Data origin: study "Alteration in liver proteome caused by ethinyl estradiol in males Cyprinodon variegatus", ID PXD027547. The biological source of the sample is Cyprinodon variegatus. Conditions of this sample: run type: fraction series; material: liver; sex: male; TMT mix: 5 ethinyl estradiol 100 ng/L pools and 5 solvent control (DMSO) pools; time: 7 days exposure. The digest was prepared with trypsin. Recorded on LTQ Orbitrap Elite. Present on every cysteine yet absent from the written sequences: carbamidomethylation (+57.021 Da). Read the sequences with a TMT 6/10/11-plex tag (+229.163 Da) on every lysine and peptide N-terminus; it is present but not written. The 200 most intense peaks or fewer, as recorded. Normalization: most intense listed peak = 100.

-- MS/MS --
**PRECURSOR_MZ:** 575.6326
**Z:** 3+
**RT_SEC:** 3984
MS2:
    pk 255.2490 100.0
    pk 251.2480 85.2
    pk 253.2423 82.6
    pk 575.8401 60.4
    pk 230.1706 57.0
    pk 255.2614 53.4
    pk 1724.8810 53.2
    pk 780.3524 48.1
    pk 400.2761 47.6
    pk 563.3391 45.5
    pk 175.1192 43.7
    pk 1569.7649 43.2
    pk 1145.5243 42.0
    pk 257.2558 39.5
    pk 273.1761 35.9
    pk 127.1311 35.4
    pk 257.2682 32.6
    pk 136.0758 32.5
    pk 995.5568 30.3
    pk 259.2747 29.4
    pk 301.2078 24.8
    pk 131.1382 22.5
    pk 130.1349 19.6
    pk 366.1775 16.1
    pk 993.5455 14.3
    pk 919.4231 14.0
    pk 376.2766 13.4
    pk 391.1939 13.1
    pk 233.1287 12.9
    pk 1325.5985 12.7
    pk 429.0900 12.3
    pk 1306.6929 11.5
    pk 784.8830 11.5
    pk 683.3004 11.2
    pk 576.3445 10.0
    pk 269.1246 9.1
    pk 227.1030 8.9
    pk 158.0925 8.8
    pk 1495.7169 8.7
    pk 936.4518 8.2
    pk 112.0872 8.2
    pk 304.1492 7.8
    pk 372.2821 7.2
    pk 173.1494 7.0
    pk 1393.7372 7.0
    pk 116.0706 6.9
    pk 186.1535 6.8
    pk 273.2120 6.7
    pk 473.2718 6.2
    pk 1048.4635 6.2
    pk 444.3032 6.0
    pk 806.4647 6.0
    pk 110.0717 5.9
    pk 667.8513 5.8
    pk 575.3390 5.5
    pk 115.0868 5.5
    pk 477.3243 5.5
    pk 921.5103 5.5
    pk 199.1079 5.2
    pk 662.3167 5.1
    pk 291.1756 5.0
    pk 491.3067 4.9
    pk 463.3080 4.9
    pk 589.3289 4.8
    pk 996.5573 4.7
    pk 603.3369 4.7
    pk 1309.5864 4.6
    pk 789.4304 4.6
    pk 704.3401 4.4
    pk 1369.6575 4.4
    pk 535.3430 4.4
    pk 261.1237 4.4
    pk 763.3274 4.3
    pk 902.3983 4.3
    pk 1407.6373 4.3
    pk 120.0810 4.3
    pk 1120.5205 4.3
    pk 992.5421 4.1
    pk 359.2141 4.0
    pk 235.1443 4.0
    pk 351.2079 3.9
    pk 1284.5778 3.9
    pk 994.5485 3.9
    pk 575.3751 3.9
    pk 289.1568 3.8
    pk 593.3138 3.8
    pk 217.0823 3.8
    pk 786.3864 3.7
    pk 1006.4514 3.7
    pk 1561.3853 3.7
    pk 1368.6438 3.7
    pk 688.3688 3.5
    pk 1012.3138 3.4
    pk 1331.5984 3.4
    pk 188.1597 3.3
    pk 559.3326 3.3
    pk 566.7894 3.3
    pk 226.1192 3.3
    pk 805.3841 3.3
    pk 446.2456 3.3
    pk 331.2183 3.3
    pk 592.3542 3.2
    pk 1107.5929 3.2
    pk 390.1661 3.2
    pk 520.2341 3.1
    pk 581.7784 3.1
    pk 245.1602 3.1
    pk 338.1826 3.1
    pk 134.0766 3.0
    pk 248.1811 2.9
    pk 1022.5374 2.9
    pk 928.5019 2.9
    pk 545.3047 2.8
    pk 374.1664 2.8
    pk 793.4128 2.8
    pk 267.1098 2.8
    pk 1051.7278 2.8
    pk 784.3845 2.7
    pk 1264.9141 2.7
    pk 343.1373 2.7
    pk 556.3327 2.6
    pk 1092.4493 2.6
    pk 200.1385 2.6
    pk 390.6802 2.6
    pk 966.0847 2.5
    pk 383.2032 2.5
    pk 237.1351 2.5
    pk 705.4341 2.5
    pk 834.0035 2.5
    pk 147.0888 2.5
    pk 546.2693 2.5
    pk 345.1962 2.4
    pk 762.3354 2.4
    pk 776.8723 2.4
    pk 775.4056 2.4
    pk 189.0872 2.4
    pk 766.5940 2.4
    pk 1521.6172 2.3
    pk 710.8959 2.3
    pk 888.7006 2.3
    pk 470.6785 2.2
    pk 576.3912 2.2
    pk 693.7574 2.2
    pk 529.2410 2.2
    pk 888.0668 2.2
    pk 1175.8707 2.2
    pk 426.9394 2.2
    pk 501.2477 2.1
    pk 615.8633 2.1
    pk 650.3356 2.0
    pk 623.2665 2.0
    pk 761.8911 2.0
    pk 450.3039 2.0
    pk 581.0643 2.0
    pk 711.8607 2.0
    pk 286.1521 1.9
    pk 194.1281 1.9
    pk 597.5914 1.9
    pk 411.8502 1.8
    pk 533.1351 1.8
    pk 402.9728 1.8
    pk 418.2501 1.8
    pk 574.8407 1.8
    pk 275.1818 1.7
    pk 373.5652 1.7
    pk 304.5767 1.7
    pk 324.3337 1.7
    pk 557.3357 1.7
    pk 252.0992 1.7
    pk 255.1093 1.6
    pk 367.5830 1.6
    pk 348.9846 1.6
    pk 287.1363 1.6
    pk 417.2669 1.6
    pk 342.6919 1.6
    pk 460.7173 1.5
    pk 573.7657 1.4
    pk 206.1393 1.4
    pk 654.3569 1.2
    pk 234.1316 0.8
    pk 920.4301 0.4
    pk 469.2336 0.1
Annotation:
175.1192,y1
391.1939,y3
520.2341,y4
683.3004,y5
780.3524,y6
390.6802,y6(2+)
936.4518,y7
581.7784,y9(2+)
301.2078,b1
400.2761,b2
563.3391,b3
789.4304,b5
473.2718,b6(2+)
667.8513,b9(2+)
158.0925,y1-17
286.1521,y2-18
287.1363,y2-17
374.1664,y3-17
762.3354,y6-18
763.3274,y6-17
919.4231,y7-17
1048.4635,y8-17
1145.5243,y9-17
928.5019,b6-17
273.2120,a1
372.2821,a2
535.3430,a3
1724.8810,parent
383.2032,internal PER
390.1661,internal YPE
546.2693,internal YPER
112.0872,imm R-17
136.0758,imm Y
230.1706,tag ion
127.1311,reporter
130.1349,reporter
131.1382,reporter
920.4301,y7-17 M+1
ID: AVYPERPYESER (prob. 99%)
Molecular formula: C74[13C]4H118N19[15N]O24 | Calculated monoisotopic mass: 1723.8732 Da | Precursor error: +1.6 ppm | Bonds covered: 9 of 11 | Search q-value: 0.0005 | From protein: RNA binding motif protein 4.3 (A0A3Q2GF27) | Position in protein: 207-218 | Protein's organism: Cyprinodon variegatus | Order not fixed by the main ion series: P4-E5, S10-E11